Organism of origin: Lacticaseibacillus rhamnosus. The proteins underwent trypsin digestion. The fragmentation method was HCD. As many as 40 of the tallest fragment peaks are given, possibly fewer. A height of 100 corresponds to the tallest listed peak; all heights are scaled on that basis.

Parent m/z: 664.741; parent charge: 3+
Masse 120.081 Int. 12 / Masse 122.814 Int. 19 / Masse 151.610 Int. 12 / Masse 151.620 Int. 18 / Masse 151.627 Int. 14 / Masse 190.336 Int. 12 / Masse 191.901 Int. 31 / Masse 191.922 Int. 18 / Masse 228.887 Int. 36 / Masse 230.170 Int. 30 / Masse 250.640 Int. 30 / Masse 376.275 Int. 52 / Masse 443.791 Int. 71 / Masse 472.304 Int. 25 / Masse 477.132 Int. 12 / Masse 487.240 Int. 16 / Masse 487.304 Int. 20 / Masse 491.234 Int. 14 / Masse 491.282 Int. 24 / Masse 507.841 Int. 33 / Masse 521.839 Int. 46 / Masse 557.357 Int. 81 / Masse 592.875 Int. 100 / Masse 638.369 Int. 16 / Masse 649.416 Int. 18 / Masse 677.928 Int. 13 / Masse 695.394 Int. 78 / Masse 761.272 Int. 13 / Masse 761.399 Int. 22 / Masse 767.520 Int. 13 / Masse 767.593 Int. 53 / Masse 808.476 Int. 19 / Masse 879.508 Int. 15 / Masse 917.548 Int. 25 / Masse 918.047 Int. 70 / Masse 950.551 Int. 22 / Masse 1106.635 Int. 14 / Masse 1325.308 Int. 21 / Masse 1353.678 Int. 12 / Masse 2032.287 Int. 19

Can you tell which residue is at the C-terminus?
Lysine, K.

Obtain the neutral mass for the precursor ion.
1991.201 Da, i.e. (m/z − 1.00728) × 3.

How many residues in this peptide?
The peptide is 13 residues long.

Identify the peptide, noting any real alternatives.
{"[TMT6plex]-LK[TMT6plex]ADGVAAIGFDK[TMT6plex]": 0.99}

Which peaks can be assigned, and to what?
mz,ion
376.275,y1
638.369,y3
695.394,y4
808.476,y5
879.508,y6
950.551,y7
1106.635,y9
443.791,b4++
472.304,b5++
521.839,b6++
557.357,b7++
592.875,b8++
649.416,b9++
677.928,b10++
120.081,immonium F
230.170,tag ion

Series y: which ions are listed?
y1, y3, y4, y5, y6, y7 and y9.

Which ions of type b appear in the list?
b4, b5, b6, b7, b8, b9 and b10.

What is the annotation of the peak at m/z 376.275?
The signal at m/z 376.275 corresponds to y1, namely the last residue (K), charge 1+.

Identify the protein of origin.
ABC transporter substrate-binding protein (CYJ91_04450, A0A0E3CQZ4), residues 197 to 209 (other genes whose proteins hold it: 1).